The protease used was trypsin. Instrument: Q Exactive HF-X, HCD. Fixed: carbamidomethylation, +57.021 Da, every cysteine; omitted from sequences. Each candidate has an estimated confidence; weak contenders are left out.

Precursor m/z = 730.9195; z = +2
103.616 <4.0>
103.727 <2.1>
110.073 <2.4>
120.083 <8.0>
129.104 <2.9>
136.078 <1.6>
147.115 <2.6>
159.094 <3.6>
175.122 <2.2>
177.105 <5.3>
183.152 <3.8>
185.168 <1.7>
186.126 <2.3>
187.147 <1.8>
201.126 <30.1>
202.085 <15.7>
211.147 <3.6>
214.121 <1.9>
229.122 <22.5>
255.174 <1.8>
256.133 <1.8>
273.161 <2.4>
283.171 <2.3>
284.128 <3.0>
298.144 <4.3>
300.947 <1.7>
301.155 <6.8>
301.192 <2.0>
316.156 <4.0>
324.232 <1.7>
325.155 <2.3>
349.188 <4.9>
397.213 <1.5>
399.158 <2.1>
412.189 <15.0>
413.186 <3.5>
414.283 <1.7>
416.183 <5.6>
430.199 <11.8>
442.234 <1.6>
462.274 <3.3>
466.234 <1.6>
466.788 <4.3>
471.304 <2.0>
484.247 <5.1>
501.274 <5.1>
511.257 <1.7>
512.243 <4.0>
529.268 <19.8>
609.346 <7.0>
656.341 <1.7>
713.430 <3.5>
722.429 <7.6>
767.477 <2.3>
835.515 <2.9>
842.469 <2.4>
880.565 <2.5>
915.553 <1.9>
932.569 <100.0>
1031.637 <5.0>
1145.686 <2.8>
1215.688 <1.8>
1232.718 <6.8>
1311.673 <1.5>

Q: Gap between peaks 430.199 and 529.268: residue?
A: Difference 99.069, in line with valine (V) (residue mass 99.068).

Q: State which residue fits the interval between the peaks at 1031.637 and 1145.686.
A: Observed difference: 114.049. Matching residue: asparagine (N). Residue mass: 114.043.

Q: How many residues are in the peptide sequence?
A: Residues: 13.

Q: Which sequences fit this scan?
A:
#1 DISNVPIIFISSR (prob. 99%)

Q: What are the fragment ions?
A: 175.122: y1; 349.188: y3; 462.274: y4; 609.346: y5; 722.429: y6; 835.515: y7; 932.569: y8; 466.788: y8 2+; 1031.637: y9; 1145.686: y10; 1232.718: y11; 229.122: b2; 316.156: b3; 430.199: b4; 529.268: b5; 1215.688: y11-NH3; 298.144: b3-H2O; 412.189: b4-H2O; 511.257: b5-H2O; 512.243: b5-NH3; 201.126: a2; 501.274: a5; 183.152: internal-PI-CO; 186.126: internal-NV-CO; 202.085: internal-SN; 211.147: internal-PI; 214.121: internal-NV; 301.155: internal-SNV; 324.232: internal-PII; 471.304: internal-PIIF; 120.083: immonium F